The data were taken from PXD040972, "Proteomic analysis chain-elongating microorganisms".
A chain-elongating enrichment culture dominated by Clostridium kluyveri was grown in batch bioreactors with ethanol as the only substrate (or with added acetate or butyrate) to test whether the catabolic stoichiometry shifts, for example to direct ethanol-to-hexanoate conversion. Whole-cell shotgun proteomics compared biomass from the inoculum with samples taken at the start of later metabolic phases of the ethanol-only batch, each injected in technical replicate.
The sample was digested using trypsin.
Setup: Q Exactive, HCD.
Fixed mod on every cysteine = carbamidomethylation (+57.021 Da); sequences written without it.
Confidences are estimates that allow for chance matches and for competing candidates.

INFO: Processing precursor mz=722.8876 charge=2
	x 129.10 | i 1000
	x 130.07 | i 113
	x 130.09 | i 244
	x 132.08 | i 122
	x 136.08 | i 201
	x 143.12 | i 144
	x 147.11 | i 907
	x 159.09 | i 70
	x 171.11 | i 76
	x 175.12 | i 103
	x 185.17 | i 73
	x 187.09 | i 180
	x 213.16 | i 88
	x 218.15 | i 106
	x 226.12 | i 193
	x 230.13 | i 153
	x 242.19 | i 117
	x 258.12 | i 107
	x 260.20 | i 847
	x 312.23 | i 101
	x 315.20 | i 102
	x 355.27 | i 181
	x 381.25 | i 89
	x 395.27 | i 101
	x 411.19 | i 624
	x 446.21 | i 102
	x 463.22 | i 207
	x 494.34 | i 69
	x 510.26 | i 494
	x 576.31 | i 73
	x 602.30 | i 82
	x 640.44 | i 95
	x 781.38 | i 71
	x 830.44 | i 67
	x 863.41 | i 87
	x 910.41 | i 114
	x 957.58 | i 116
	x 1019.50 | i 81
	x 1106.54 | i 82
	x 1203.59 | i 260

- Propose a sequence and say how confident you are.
  KIPSGVLCMGSPAK - 99%

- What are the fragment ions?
  129.10 [y1-H2O]; 130.09 [y1-NH3]; 147.11 [y1]; 218.15 [y2]; 242.19 [b2]; 315.20 [y3]; 510.26 [y10 2+]; 602.30 [y12 2+]; 863.41 [y8]; 1019.50 [y10]; 1106.54 [y11]; 1203.59 [y12]

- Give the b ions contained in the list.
  b2.